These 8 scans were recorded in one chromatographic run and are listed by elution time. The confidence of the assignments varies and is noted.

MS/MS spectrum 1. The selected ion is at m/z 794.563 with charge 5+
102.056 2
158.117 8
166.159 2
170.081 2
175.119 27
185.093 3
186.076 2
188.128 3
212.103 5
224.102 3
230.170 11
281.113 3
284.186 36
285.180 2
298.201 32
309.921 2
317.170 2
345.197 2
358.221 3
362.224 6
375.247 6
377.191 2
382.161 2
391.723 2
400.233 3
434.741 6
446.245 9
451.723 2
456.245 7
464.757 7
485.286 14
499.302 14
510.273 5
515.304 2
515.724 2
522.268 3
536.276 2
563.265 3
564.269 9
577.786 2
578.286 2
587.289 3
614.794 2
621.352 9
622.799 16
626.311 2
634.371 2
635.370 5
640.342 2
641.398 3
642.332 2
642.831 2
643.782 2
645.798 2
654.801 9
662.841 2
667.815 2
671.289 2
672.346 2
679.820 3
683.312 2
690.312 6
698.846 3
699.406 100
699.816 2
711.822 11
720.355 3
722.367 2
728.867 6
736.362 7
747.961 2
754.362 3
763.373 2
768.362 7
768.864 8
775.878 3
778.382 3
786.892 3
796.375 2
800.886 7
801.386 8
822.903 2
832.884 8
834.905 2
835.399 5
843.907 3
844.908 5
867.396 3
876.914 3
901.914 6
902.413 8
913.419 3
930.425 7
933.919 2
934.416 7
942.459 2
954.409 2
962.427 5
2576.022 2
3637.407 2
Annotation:
175.119  y1
400.233  y6++
464.757  y7++
522.268  y8++
728.867  y12++
843.907  y14++
446.245  b2
690.312  b4
654.801  b9++
683.312  b10++
391.723  y6-NH3++
456.245  y7-NH3++
577.786  y9-H2O++
662.841  y11-H2O++
720.355  y12-NH3++
834.905  y14-H2O++
835.399  y14-NH3++
645.798  b9-H2O++
102.056  imm E
230.170  whole tag
578.286  y9-H2O++ isotope
Top candidate: [+229.1629]-TDEDRTVM[+15.9949]DGALESDGPN[+0.9840]MTENGLEDESRPQRR at M+2, favoured, 70%; else [+229.1629]-TDEDRTVM[+15.9949]DGALESDGPNMTENGLEDESRPQRR at M+3, outside chance, 15%; else none of these, outside chance, 15%

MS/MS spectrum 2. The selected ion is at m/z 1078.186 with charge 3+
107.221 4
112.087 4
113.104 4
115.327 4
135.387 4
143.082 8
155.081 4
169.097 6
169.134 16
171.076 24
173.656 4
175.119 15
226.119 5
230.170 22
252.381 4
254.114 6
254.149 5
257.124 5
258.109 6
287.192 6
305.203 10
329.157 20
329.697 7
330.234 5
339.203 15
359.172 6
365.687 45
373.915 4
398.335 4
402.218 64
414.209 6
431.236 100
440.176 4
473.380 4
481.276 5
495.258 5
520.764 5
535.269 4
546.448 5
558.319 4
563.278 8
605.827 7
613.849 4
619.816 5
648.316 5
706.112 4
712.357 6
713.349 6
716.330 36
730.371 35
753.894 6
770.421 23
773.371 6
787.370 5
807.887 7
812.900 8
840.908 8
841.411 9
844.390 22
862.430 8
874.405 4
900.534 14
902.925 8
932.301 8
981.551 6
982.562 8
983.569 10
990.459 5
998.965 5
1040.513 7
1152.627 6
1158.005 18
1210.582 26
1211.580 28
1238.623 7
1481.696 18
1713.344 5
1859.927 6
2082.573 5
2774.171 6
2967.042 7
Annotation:
175.119  y1
431.236  y4
716.330  y7
787.370  y8
844.390  y9
1040.513  y11
520.764  y11++
1210.582  y13
1481.696  y16
287.192  b1
402.218  b2
558.319  b3
730.371  b5
365.687  b5++
563.278  b10++
1238.623  b11
619.816  b11++
840.908  b16++
414.209  y4-NH3
712.357  b5-H2O
143.082  int(P[+15.9949]G-CO)
155.081  int(GP)
169.097  int(PA)
171.076  int(P[+15.9949]G)
226.119  int(GPA)
254.149  int(GPV)
257.124  int(QGA)
258.109  int(P[+15.9949]GS)
329.157  int(DRG)
339.203  int(PAGL)
495.258  int(P[+15.9949]GPVGA)
112.087  imm R-NH3
230.170  whole tag
841.411  b16++ isotope
1211.580  y13 isotope
Top candidate: [+229.1629]-GDRGDP[+15.9949]GPAGLP[+15.9949]GSQGAP[+15.9949]GTP[+15.9949]GPVGAP[+15.9949]GDAGQR, favoured, 75%; else none of these, outside chance, 25%

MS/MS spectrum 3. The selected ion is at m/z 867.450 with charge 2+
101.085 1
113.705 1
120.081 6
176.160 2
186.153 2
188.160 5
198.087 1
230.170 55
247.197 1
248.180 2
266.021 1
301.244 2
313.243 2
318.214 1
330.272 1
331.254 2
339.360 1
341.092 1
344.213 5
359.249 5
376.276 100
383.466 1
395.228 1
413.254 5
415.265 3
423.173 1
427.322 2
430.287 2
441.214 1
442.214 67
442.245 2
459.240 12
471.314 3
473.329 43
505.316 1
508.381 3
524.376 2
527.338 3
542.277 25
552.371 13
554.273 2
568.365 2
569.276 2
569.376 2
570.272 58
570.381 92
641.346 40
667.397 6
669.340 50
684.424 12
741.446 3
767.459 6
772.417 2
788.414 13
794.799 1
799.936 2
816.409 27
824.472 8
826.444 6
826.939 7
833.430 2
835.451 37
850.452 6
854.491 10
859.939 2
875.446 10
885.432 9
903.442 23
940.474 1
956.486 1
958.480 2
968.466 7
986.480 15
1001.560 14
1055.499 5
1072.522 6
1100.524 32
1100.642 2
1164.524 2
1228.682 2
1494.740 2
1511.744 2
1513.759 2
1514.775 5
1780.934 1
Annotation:
376.276  y1
473.329  y2
570.381  y3
684.424  y4
442.214  b2
570.272  b3
669.340  b4
816.409  b5
903.442  b6
1164.524  b8
359.249  y1-NH3
552.371  y3-H2O
667.397  y4-NH3
767.459  y5-CH4SO
854.491  y6-CH4SO
1001.560  y7-CH4SO
1228.682  y9-CH4SO
885.432  b6-H2O
986.480  b7-CH4SO
1100.524  b8-CH4SO
542.277  a3
641.346  a4
788.414  a5
875.446  a6
835.451  precursor-CH4SO++
120.081  imm F
230.170  whole tag
Top candidate: [+229.1629]-D[-18.0106]DQVFSM[+15.9949]NPPK[+229.1629], uncertain, 45%; else [+229.1629]-DD[-18.0106]QVFSM[+15.9949]NPPK[+229.1629], uncertain, 45%

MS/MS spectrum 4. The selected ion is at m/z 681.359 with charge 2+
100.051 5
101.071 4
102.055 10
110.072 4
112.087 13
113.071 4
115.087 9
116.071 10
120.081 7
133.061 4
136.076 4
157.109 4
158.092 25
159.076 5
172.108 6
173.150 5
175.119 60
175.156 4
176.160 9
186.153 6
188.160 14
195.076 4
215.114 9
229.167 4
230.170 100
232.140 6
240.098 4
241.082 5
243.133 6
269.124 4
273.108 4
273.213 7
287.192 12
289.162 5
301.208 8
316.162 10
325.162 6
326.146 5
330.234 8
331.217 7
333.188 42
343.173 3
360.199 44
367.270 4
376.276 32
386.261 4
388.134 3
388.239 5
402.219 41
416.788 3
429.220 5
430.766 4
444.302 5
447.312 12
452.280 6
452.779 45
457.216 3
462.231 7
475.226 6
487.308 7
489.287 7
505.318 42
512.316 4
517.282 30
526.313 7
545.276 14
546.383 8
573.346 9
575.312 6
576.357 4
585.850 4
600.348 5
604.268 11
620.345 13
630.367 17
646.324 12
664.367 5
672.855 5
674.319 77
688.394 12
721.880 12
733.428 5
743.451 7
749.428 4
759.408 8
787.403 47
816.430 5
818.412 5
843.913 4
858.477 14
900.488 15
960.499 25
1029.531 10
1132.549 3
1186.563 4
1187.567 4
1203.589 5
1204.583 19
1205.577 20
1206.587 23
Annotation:
175.119  y1
232.140  y2
333.188  y3
462.231  y4
575.312  y5
688.394  y6
960.499  y8
287.192  b1
402.219  b2
545.276  b3
674.319  b4
787.403  b5
900.488  b6
1029.531  b7
157.109  y1-H2O
158.092  y1-NH3
215.114  y2-NH3
316.162  y3-NH3
517.282  a3
646.324  a4
759.408  a5
388.134  int(DE[+14.0157]E)
102.055  imm E
112.087  imm R-NH3
230.170  whole tag
Top candidate: [+229.1629]-GDE[+14.0157]EIIETGR, probable, 90%

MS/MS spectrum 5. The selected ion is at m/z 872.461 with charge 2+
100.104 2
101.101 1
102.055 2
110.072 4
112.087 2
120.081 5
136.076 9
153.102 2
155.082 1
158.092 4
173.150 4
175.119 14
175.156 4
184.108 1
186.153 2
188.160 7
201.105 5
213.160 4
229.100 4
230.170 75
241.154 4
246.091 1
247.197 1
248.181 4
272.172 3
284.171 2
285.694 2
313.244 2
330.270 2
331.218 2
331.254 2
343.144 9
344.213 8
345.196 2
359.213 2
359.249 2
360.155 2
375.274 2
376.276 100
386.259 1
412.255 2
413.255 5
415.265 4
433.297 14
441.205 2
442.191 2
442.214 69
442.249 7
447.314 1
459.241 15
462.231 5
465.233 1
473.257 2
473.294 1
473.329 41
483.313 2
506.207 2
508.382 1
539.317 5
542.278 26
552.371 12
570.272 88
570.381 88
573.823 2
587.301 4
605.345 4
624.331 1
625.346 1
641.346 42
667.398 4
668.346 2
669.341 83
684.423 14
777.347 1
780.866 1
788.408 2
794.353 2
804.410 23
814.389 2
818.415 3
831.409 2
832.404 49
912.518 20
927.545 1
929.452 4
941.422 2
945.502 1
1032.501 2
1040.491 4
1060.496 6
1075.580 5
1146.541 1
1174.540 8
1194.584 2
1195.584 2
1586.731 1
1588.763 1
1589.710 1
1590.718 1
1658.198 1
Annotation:
376.276  y1
473.329  y2
570.381  y3
684.423  y4
912.518  y6
1075.580  y7
345.196  b1
442.214  b2
570.272  b3
669.341  b4
832.404  b5
929.452  b6
1060.496  b7
1174.540  b8
359.249  y1-NH3
552.371  y3-H2O
667.398  y4-NH3
814.389  b5-H2O
542.278  a3
641.346  a4
804.410  a5
1032.501  a7
1146.541  a8
201.105  int(PM-CO)
229.100  int(PM)
246.091  int(MN)
343.144  int(PMN)
506.207  int(YPMN)
136.076  imm Y
230.170  whole tag
Top candidate: [+229.1629]-DD[-18.0106]QVYPMNPPK[+229.1629], probable, 85%; else none of these, outside chance, 15%

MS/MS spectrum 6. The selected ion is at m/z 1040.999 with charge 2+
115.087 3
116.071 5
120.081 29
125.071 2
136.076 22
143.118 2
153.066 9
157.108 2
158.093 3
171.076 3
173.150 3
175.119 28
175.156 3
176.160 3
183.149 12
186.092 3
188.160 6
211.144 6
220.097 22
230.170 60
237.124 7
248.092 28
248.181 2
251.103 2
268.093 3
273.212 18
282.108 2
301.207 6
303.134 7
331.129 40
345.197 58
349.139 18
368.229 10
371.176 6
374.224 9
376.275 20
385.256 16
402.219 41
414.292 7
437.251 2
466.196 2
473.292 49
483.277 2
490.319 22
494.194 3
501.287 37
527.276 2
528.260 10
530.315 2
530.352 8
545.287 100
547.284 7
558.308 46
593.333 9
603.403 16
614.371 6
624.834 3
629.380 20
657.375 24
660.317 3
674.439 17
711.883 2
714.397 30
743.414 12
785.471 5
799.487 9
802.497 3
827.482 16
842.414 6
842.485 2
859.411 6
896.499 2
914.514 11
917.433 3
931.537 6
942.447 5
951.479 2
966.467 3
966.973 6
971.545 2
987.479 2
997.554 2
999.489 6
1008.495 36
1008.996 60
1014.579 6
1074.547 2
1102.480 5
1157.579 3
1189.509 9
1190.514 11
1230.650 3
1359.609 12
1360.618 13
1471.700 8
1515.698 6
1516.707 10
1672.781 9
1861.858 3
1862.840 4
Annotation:
175.119  y1
385.256  y3
545.287  y4
660.317  y5
859.411  y7
345.197  b1
402.219  b2
501.287  b3
558.308  b4
657.375  b5
714.397  b6
827.482  b7
914.514  b8
1074.547  b9
157.108  y1-H2O
158.093  y1-NH3
368.229  y3-NH3
527.276  y4-H2O
528.260  y4-NH3
942.447  y8-CH4SO
1102.480  y9-CH4SO
1189.509  y10-CH4SO
1359.609  y12-CH4SO
1515.698  y14-CH4SO
483.277  b3-H2O
896.499  b8-H2O
1157.579  b10-CH4SO
1471.700  b13-CH4SO
374.224  a2
473.292  a3
530.315  a4
629.380  a5
799.487  a7
1008.495  precursor-CH4SO++
371.176  int(C[+57.0215]PL)
230.170  whole tag
1008.996  precursor-CH4SO++ isotope
1190.514  y10-CH4SO isotope
1360.618  y12-CH4SO isotope
1516.707  y14-CH4SO isotope
Top candidate: [+229.1629]-DGVGVGISC[+57.0215]M[+15.9949]AQDC[+57.0215]PLR at M+1, secure, 99%

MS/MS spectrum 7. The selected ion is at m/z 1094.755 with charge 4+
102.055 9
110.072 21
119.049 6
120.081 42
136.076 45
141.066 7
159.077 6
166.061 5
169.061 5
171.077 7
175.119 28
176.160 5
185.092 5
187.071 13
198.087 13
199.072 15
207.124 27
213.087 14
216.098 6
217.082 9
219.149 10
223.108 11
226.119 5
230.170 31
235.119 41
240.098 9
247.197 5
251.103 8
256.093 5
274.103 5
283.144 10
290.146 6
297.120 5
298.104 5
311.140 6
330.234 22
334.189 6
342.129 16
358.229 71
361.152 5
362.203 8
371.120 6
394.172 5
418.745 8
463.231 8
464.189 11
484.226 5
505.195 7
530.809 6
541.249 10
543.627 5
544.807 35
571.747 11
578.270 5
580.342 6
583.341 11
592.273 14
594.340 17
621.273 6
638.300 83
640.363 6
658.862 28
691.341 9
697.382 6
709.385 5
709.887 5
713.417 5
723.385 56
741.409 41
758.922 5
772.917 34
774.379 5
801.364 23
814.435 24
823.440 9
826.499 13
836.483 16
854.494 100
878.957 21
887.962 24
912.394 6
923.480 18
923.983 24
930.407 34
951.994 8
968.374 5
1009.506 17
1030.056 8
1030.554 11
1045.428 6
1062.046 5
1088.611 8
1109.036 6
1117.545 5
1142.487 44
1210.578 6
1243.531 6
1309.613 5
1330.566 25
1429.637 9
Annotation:
175.119  y1
290.146  y2
484.226  y4
541.249  y5
638.300  y6
801.364  y7
930.407  y8
1045.428  y9
1142.487  y10
571.747  y10++
1243.531  y11
1330.566  y12
1429.637  y13
358.229  b1
583.341  b3
640.363  b4
741.409  b5
854.494  b6
1088.611  b8
544.807  b8++
594.340  b9++
658.862  b10++
723.385  b11++
772.917  b12++
823.440  b13++
887.962  b14++
923.480  b15++
951.994  b16++
1009.506  b17++
1117.545  b19++
1210.578  b21++
621.273  y6-NH3
311.140  y6-NH3++
912.394  y8-H2O
836.483  b6-H2O
814.435  b13-H2O++
878.957  b14-H2O++
1109.036  b19-NH3++
1309.613  b23-NH3++
330.234  a1
713.417  a5
826.499  a6
141.066  int(GT-H2O)
159.077  int(GT)
169.061  int(EG-H2O)
185.092  int(PD-CO)
187.071  int(EG)
198.087  int(QS-H2O)
199.072  int(SE-H2O)
207.124  int(PH-CO)
213.087  int(PD)
216.098  int(QS)
217.082  int(SE)
223.108  int(SY-CO)
226.119  int(PQ)
235.119  int(PH)
251.103  int(SY)
256.093  int(SEG-H2O)
274.103  int(SEG)
334.189  int(PHV)
342.129  int(PDE)
463.231  int(PHVE)
464.189  int(PGGHD)
505.195  int(PDEY)
592.273  int(PHVEE)
691.341  int(PHVEEV)
102.055  imm E
110.072  imm H
120.081  imm F
136.076  imm Y
230.170  whole tag
923.983  b15++ isotope
Top candidate: [+229.1629]-QPQGTIPHVEEVTEAGDSEGEQSYFVSTPDEYPGGHDR at M+2, secure, 98%

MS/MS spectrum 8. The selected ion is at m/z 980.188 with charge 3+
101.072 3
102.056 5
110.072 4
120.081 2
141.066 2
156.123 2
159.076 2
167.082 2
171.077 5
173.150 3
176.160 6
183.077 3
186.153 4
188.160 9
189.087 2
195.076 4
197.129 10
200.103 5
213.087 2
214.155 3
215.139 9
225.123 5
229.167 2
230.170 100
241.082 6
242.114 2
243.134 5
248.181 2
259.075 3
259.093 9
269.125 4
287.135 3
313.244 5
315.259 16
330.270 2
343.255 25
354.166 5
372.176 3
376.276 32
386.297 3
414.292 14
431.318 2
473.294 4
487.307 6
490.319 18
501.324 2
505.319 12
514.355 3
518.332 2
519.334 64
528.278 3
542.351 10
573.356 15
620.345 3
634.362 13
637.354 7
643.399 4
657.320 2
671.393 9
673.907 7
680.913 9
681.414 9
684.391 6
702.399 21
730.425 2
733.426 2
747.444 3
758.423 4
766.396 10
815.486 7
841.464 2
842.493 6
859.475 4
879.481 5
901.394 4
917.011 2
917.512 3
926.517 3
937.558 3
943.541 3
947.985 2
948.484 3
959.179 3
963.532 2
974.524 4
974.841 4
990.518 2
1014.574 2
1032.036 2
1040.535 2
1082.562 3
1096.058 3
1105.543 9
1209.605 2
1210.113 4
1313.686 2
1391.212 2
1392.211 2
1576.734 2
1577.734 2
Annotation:
376.276  y1
519.334  y2
634.362  y3
747.444  y4
680.913  y7++
1040.535  y13++
343.255  b1
414.292  b2
542.351  b3
671.393  b4
758.423  b5
859.475  b6
501.324  y2-H2O
730.425  y4-NH3
841.464  b6-H2O
315.259  a1
386.297  a2
514.355  a3
643.399  a4
354.166  int(LDE[+14.0157]-H2O)
372.176  int(LDE[+14.0157])
101.072  imm Q
102.056  imm E
230.170  whole tag
681.414  y7++ isotope
Top candidate: [+229.1629]-LAQESTM[+15.9949]DVENDK[+229.1629]QQLDE[+14.0157]K[+229.1629], favoured, 80%; else none of these, outside chance, 20%

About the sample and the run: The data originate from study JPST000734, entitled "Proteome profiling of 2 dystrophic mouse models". The analysed material came from Mus musculus. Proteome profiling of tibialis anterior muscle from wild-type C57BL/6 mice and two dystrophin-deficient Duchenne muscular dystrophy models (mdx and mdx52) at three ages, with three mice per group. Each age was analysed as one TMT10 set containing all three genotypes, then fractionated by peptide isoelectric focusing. Conditions of this sample: strain: C57BL/6 background; material: tibialis anterior muscle; health: mixed: healthy and Duchenne muscular dystrophy models; time: 16 weeks of age; multiplexed genotypes: wild type, mdx, mdx52 (3 mice each); fraction: IEF fraction 20. enzyme=trypsin. Recorded with HCD fragmentation (instrument: Q Exactive).